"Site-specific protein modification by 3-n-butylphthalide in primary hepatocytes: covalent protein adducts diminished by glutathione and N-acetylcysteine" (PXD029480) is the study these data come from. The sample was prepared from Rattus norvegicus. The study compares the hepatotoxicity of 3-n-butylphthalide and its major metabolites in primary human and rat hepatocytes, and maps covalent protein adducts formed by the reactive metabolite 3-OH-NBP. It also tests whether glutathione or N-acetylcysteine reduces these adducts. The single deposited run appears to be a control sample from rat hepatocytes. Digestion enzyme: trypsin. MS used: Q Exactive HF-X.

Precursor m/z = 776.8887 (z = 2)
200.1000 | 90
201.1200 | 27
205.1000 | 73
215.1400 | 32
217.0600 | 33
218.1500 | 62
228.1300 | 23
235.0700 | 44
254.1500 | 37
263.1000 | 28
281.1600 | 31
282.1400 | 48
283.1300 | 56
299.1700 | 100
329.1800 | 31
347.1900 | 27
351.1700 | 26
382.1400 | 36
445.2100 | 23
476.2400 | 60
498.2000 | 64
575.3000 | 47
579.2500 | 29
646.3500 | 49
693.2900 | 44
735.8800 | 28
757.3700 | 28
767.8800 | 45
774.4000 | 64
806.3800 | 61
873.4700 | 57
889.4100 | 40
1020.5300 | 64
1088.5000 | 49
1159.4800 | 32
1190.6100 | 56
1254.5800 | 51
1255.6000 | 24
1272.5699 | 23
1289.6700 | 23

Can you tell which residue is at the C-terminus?
Lysine (K).

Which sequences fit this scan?
QAVSM[+15.9949]FVQAVEEAK
Estimated probability: 99%

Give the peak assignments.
{"b3": 299.1700, "b2": 200.1000, "y7": 774.4000, "y9": 1020.5300, "y2": 218.1500, "y4": 476.2400, "y8": 873.4700, "y11": 1254.5800, "y6": 646.3500, "b3-NH3": 282.1400, "y5": 575.3000, "parent-H2O++": 767.8800, "b8-H2O": 889.4100, "SM[+15.9949]F internal": 382.1400, "b3-H2O": 281.1600, "y3-H2O": 329.1800, "y7-NH3": 757.3700, "y3": 347.1900, "y2-NH3": 201.1200, "y12-CH4SO": 1289.6700}

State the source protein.
Alpha-aminoadipic semialdehyde dehydrogenase (Aldh7a1, Q64057), residues 376 to 389.

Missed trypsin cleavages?
Zero missed sites.

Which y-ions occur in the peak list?
y2, y3, y4, y5, y6, y7, y8, y9 and y11.